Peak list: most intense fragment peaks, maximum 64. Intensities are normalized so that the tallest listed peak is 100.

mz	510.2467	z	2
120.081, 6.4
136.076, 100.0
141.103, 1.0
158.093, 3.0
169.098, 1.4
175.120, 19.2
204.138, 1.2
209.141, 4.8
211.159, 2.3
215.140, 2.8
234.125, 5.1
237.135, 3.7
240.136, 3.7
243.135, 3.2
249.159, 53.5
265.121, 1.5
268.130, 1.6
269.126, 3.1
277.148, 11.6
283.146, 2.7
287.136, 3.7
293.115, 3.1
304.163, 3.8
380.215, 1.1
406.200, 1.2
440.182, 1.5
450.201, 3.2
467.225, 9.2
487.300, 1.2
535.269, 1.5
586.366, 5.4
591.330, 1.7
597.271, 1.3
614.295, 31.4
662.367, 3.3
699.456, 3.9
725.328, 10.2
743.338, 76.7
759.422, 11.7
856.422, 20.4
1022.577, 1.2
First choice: YLEFYER
Confidence: 99%
Other possibilities: n/a
Modifications: none | Chemical formula: C49H66N10O14 | Precursor mass error: +2.8 ppm | Explained intensity: 83% | Bonds covered: 6 of 6 | Protein match: Uncharacterized protein (BruAb1_1686, Q57BH9) | Residues: 40-46 | Organism: Brucella abortus | Observed mass: 1018.479 Da
Peak annotations: 175.120 (y1 +R), 304.163 (y2 +E), 467.225 (y3 +Y), 614.295 (y4 +F), 743.338 (y5 +E), 856.422 (y6 +L), 406.200 (b3 +YLE), 158.093 (y1-17), 287.136 (y2-17), 450.201 (y3-17), 597.271 (y4-17), 725.328 (y5-18), 249.159 (a2), 215.140 (LE-28 internal), 243.135 (LE internal), 265.121 (YE-28 internal), 293.115 (YE internal), 440.182 (EFY internal), 120.081 (imm. F), 136.076 (imm. Y)
Apparently also in the isolation window: HVTAVADHLVQALR, 3+, precursor 510.62. Ions: 237.135 (b2), 487.300 (y4), 586.366 (y5), 699.456 (y6), 1022.577 (y9)

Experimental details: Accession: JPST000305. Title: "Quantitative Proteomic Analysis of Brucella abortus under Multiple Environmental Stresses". In terms of species, the sample is from Brucella abortus. Sample conditions: strain: 104-M; material: cells. The digesting enzyme was trypsin. Which instrument? Q Exactive.